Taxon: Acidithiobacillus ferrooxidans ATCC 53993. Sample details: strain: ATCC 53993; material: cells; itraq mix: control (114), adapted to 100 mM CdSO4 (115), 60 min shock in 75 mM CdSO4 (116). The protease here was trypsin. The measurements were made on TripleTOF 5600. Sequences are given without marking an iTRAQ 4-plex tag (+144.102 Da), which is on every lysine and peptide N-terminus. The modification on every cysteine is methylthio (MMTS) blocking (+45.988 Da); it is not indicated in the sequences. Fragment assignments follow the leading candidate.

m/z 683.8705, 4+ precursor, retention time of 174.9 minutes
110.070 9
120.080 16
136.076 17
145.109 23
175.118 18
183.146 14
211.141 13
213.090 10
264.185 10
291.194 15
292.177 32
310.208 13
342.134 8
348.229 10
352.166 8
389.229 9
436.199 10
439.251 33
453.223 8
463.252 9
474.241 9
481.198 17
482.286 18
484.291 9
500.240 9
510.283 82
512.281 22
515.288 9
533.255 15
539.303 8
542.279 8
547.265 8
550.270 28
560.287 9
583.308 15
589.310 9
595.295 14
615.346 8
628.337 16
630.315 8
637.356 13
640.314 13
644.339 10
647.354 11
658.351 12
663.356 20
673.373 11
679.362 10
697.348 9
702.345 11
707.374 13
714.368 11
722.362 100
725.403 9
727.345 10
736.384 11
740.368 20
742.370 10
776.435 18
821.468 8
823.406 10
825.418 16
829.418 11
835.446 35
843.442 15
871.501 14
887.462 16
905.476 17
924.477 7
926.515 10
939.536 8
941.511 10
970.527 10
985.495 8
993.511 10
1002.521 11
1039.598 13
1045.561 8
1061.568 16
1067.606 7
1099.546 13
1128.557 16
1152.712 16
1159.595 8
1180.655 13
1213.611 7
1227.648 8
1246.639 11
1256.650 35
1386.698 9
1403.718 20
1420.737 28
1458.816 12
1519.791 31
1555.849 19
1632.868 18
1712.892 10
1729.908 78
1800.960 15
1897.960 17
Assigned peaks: 175.118: y1 +R, 550.270: y4 +PYD, 663.356: y5 +L, 776.435: y6 +I, 905.476: y7 +E, 1061.568: y8 +R, 1420.737: y11 +FPD, 474.241: y11+++, 1519.791: y12 +V, 1632.868: y13 +L, 1729.908: y14 +P, 1800.960: y15 +A, 292.177: b1 +F, 439.251: b2 +F, 510.283: b3 +A, 722.362: b5 +PD, 835.446: b6 +L, 887.462: y7-H2O, 1159.595: y9-NH3, 1256.650: y10-NH3, 628.337: y10-H2O++, 1403.718: y11-NH3, 702.345: y11-NH3++, 1712.892: y14-NH3, 264.185: a1, 482.286: a3, 679.362: parent-H2O++++, 120.080: immonium F, 136.076: immonium Y, 145.109: intact tag
Suggested sequence: FFAPDLPAPLVFPDREILPYDR 0.99
Calculated mass: 2731.4496 Da | Intensity explained: 50% | Backbone bonds with an ion: 16 of 21 | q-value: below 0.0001 | Observed mass: 2731.453 Da